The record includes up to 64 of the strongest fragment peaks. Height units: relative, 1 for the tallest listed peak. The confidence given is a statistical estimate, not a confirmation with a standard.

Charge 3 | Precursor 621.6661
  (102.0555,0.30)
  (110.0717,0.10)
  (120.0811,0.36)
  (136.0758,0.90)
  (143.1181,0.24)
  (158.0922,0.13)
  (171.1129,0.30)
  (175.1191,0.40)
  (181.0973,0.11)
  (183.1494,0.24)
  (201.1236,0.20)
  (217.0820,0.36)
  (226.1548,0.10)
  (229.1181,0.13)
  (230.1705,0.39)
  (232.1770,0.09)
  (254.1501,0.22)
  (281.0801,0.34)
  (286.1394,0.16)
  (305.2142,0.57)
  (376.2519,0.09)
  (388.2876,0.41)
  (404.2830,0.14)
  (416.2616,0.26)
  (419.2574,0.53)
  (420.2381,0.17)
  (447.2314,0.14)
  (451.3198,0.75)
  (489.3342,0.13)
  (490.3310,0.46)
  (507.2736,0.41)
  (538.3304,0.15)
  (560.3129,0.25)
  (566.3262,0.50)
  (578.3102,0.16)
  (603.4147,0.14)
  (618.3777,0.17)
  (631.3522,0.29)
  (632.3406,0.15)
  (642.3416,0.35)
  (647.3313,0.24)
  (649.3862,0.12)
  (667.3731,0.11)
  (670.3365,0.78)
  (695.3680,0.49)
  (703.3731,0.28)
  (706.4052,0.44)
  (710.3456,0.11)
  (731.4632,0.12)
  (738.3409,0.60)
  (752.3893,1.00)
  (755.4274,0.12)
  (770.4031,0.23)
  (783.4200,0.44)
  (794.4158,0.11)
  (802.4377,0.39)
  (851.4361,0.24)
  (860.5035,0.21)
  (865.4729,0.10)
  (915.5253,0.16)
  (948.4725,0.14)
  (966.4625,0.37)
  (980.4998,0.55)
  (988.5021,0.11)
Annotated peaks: 175.1191 y1 +R, 416.2616 y4 +VAA, 632.3406 y6 +TD, 703.3731 y7 +A, 802.4377 y8 +V, 915.5253 y9 +L, 578.3102 b3 +[TMTpro]-EGS, 738.3409 b4 +C[Carbamidomethyl], 948.4725 b6 +PL, 158.0922 y1-NH3, 710.3456 a4, 102.0555 imm. E, 305.2142 intact tag
ID: [TMTpro]-EGSC[Carbamidomethyl]PLLVATDVAAR
ID confidence: strong
Mods: a TMTpro tag on the N-terminus and carbamidomethylation on C4; Chemical formula: C73[13C]7H136N20[15N]2O26S; Error: -6.8 ppm; Bonds covered: 8 of 14; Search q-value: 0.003

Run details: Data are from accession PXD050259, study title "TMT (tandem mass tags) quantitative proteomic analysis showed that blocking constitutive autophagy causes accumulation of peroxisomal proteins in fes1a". The sample comes from Arabidopsis thaliana. Recorded for this sample: material: seedlings; medium: MS solid medium. Proteins were proteolysed with trypsin. MS instrument: Q Exactive HF | fragmentation: HCD.